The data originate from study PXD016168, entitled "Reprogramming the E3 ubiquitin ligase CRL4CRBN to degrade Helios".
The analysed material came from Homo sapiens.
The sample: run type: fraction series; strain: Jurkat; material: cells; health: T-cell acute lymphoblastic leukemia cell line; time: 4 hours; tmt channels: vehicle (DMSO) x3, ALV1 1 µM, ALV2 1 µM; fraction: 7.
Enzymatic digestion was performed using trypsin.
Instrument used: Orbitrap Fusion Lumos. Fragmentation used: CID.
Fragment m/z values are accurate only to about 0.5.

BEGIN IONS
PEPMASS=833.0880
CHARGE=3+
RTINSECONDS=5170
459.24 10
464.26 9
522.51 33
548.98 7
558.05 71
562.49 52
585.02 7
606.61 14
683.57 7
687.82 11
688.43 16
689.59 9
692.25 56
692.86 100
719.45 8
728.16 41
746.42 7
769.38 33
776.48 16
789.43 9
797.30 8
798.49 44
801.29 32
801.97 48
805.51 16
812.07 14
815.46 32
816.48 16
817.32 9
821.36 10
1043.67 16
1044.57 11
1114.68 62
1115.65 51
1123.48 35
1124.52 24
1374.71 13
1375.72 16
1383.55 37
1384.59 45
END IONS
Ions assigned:
| m/z | ion |
|---|---|
| 464.26 | y4 |
| 1123.48 | y10 |
| 562.49 | y10++ |
| 1383.55 | y12 +PY |
| 692.25 | y12++ |
| 728.16 | y13++ +A |
| 746.42 | b5 |
| 1043.67 | b8 +SPL |
| 522.51 | b8++ |
| 1114.68 | b9 +A |
| 606.61 | b10++ +P |
| 1374.71 | b11 +Y |
| 687.82 | b11++ |
| 683.57 | y12-H2O++ |
| 815.46 | b6-H2O |
| 805.51 | a6 |
| 558.05 | b9++ or b3 |
| 821.36 | y7-NH3 or b14-H2O++ |
| 816.48 | b6-H2O M+1 |
| 1044.57 | b8 M+1 |
| 1115.65 | b9 M+1 |
| 1124.52 | y10 M+1 |
Putative IDs: {"[TMT6plex]-QLSSTSPLAPYPTSQM[Oxidation]VSSDR": "fairly high"}
Modified residues: a TMT 6/10/11-plex tag on the N-terminus and oxidation on M16 | Elemental formula: C103[13C]4H174N27[15N]O38S | Monoisotopic mass: 2496.2369 Da | Bonds covered: 6 of 20 | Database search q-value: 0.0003 | Protein match: CREB-regulated transcription coactivator 3 (CRTC3, Q6UUV7) | Taxon: Homo sapiens | Neutral mass: 2496.242 Da